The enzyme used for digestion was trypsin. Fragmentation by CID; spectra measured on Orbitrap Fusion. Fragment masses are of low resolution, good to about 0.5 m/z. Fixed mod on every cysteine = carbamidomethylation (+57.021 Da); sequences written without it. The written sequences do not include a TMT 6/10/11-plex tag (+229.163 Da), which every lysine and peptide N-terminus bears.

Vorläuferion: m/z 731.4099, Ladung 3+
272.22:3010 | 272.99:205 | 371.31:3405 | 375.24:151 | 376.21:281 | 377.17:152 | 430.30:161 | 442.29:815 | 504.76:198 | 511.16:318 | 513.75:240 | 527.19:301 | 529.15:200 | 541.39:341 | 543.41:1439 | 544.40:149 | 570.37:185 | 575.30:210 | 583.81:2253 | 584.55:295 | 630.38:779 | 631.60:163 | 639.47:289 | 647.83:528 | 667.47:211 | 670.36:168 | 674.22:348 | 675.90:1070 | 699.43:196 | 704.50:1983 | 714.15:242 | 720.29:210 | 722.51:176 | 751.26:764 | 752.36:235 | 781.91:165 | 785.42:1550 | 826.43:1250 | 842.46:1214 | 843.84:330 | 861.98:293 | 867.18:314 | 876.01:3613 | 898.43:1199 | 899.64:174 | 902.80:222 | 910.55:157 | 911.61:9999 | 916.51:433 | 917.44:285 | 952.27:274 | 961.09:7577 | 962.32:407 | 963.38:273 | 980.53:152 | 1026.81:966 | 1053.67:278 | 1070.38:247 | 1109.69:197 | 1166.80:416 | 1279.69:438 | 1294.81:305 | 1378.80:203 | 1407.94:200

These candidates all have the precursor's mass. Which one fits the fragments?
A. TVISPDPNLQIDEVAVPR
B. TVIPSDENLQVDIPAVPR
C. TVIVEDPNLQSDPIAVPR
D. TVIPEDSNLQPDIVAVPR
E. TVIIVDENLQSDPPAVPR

Choice A, TVISPDPNLQIDEVAVPR. Matched ions (b and y): 20 for A, 7 for B, 5 for C, 6 for D and 7 for E.

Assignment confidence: firm
Peak labels: 272.22 [y2+], 371.31 [y3+], 430.30 [b2+], 442.29 [y4+], 513.75 [y9++], 541.39 [y5+], 543.41 [b3+], 544.40 [b3+ iso1], 583.81 [b9++], 630.38 [b4+], 647.83 [b10++], 675.90 [y12++], 704.50 [b11++], 785.42 [y7+], 826.43 [b13++], 842.46 [b6+], 867.18 [b14-H2O++], 876.01 [b14++], 898.43 [y8+], 911.61 [b15++], 961.09 [b16++], 1053.67 [b8+], 1166.80 [b9+], 1294.81 [b10+], 1407.94 [b11+]